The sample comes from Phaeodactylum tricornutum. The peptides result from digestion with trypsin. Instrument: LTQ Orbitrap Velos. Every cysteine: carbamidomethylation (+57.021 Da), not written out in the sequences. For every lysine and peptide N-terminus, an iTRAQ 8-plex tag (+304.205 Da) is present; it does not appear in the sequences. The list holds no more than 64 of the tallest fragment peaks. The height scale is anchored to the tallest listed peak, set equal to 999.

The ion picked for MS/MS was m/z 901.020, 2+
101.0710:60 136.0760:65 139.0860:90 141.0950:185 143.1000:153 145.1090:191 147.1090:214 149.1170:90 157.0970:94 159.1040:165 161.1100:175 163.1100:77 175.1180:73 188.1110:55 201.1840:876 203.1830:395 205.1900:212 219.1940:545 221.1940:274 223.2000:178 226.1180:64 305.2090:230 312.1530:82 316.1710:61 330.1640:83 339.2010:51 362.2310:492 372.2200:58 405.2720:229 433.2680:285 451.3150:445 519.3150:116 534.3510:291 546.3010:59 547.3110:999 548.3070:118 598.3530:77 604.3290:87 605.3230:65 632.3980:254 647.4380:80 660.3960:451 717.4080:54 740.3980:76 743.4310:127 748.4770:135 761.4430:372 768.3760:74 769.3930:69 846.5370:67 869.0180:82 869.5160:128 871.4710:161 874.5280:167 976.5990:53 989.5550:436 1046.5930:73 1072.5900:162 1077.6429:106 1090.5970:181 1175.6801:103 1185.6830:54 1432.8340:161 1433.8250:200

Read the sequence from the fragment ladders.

Precursor: m/z 901.020; charge: 2+; neutral mass: 1800.025 Da.

The b ladder begins at 1.007 (a proton) and is read from the N-terminus:
b1 362.2310: +361.2237 = G with the terminal +304.21
b2 433.2680: +71.0370 = A
b3 547.3110: +114.0430 = N
b4 660.3960: +113.0850 = L/I
b5 761.4430: +101.0470 = T
b6 874.5280: +113.0850 = L/I
b7 989.5550: +115.0270 = D
b8 1090.5970: +101.0420 = T
Step from the last b ion to MH+ less water: 692.43 = a gap (residues unknown)

From these steps alone: GANLTLDT<gap 692.43>. L stands for leucine or isoleucine, which have the same mass.

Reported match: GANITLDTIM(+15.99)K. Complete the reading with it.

Gap 692.43 -> IM(+15.99)K(+304.21) (692.420)
Calculated mass 1800.028 Da; observed 1800.025 Da.

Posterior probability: 99%
Peak identities:
y1	451.3150
y2	598.3530
b1	362.2310
b2	433.2680
b3	547.3110
b4	660.3960
b5	761.4430
b6	874.5280
b7	989.5550
b8	1090.5970
y2-CH4SO	534.3510
y3-CH4SO	647.4380
y6-CH4SO	976.5990
y7-CH4SO	1077.6429
b5-H2O	743.4310
b8-H2O	1072.5900
b9-H2O	1185.6830
a2	405.2720
a3	519.3150
a4	632.3980
a6	846.5370
precursor-CH4SO++	869.0180
internal TLD-H2O	312.1530
internal TLD	330.1640
cleaved tag	305.2090
precursor-CH4SO++ isotope	869.5160